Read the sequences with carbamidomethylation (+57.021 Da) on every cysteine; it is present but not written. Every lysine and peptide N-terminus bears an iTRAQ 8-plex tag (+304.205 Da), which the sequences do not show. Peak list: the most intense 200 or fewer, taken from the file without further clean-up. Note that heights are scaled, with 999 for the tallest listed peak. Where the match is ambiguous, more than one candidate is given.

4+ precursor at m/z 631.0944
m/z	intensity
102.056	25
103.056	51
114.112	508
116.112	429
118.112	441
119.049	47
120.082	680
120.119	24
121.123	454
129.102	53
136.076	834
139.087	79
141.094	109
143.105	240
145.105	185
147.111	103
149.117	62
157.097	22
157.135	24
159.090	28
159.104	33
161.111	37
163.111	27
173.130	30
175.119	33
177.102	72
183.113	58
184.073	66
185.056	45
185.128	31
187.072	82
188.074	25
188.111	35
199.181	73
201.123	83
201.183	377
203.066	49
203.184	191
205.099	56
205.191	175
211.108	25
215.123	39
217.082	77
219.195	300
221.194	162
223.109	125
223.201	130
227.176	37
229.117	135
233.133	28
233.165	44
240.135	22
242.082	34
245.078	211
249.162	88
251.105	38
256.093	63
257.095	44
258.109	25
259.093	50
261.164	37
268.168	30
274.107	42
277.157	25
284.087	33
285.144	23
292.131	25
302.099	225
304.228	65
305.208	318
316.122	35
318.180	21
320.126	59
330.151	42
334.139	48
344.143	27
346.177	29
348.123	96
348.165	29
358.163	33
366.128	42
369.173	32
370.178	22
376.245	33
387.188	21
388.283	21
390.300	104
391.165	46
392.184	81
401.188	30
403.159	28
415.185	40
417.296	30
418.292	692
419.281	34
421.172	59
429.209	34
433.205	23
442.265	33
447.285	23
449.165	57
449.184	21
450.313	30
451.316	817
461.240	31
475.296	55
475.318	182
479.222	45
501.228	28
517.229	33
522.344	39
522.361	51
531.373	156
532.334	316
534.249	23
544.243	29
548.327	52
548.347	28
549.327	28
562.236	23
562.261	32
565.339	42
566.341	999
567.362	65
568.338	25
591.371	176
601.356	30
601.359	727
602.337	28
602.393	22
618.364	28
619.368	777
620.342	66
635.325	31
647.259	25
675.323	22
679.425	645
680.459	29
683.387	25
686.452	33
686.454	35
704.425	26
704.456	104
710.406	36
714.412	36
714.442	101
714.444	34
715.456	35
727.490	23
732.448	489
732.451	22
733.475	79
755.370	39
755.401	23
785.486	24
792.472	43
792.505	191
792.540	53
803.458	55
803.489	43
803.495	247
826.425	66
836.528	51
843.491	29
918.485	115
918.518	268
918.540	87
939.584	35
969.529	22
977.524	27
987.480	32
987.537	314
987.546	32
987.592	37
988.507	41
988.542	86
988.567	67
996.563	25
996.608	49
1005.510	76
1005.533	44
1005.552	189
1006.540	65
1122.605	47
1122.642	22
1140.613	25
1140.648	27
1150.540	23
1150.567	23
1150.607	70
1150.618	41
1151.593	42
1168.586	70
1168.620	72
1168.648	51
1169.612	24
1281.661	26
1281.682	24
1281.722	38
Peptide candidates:
1. LGGSLADSYLDEGFLLDK: 0.99
Modifications: only the fixed ones
Chemical formula: C100[13C]14H181N25[15N]2O36
Error: -3.5 ppm
Backbone bonds with an ion: 16 of 17
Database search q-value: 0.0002
Source protein: T-complex protein 1 subunit beta (CCT2, A0ABI7WXP9)
Organism: Felis catus
Order taken from the database: D11-E12
Explained peaks: 451.316 y1 +K; 566.341 y2 +D; 679.425 y3 +L; 792.505 y4 +L; 939.584 y5 +F; 996.608 y6 +G; 418.292 b1 +L; 475.318 b2 +G; 532.334 b3 +G; 619.368 b4 +S; 732.448 b5 +L; 803.495 b6 +A; 918.518 b7 +D; 1005.552 b8 +S; 1168.620 b9 +Y; 1281.722 b10 +L; 548.327 y2-H2O; 601.359 b4-H2O; 714.442 b5-H2O; 785.486 b6-H2O; 987.537 b8-H2O; 1150.607 b9-H2O; 390.300 a1; 591.371 a4; 704.456 a5; 1140.613 a9; 183.113 internal SL-H2O; 185.056 internal DS-H2O; 185.128 internal LA; 187.072 internal AD; 199.181 internal LL-CO; 201.123 internal SL; 203.066 internal DS; 227.176 internal LL; 229.117 internal LD; 284.087 internal DEG-H2O; 302.099 internal DEG; 318.180 internal GFL; 334.139 internal EGF; 366.128 internal DSY; 387.188 internal SLAD; 449.165 internal DEGF; 102.056 immonium E; 136.076 immonium Y; 305.208 tag ion; 114.112 reporter; 116.112 reporter; 118.112 reporter; 120.119 reporter; 121.123 reporter; 188.074 internal AD isotope; 549.327 y2-H2O isotope

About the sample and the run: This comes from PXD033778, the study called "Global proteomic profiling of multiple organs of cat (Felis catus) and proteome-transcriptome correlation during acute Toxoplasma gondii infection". Source organism: Felis catus. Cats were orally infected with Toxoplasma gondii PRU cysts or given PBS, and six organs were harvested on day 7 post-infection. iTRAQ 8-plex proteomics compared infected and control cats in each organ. Peptides were produced with trypsin as the protease. The measurements were made on TripleTOF 5600.